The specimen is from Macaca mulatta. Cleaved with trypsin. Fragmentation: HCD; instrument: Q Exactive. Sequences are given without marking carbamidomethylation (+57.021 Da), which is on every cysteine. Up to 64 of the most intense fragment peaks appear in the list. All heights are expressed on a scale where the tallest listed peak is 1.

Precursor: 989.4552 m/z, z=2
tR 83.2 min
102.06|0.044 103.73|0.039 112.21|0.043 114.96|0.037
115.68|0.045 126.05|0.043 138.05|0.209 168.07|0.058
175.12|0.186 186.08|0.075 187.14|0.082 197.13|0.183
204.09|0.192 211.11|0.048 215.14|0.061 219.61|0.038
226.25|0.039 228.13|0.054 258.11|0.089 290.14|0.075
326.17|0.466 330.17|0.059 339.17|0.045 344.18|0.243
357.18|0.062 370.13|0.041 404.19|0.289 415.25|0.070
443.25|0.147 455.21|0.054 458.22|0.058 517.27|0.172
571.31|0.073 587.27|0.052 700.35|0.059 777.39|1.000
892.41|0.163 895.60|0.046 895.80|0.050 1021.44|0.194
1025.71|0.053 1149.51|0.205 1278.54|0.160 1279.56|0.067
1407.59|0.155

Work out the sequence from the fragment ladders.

In neutral form, the 2+ precursor at m/z 989.4552 has a mass of 1976.896 Da.

y ions: C-terminus first, starting mass water plus a proton (19.018):
y1 175.12: +156.10 = R
y2 290.14: +115.02 = D
y3 404.19: +114.05 = N
y4 517.27: +113.08 = L/I
y6 777.39: +260.12 = a gap, perhaps L/I + M(+15.99), or P + Y
y7 892.41: +115.02 = D
y8 1021.44: +129.03 = E
y9 1149.51: +128.07 = Q
y10 1278.54: +129.03 = E
y11 1407.59: +129.05 = E
From the end of the y ladder to the whole peptide (MH+): 570.31 = residues not identified by this step

b ladder from the N-terminus, baseline proton = 1.007:
b2 215.14: +214.13 = a gap, perhaps L/I + T
b3 344.18: +129.04 = E
b4 443.25: +99.07 = V
b5 571.31: +128.06 = Q
b6 700.35: +129.04 = E

That gives <214.13>EVQEEQED<260.12>LNDR; these steps do not settle the rest. Mass does not tell L from I, so L stands for either.

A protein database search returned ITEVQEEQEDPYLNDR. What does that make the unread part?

- IT: calculated 214.132, observed 214.13
- PY: calculated 260.116, observed 260.12
Calculated mass 1976.896 Da; observed 1976.896 Da.

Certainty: 99%
Ion assignments: 102.06 = Imm-E; 175.12 = y1; 187.14 = a2; 197.13 = b2-H2O; 215.14 = b2; 228.13 = int VQ; 258.11 = int QE; 290.14 = y2; 326.17 = b3-H2O; 330.17 = int TEV; 339.17 = int EVQ-H2O; 344.18 = b3; 357.18 = int EVQ; 404.19 = y3; 415.25 = a4; 443.25 = b4; 458.22 = int TEVQ; 517.27 = y4; 571.31 = b5; 700.35 = b6; 777.39 = y6; 892.41 = y7; 1021.44 = y8; 1149.51 = y9; 1278.54 = y10; 1407.59 = y11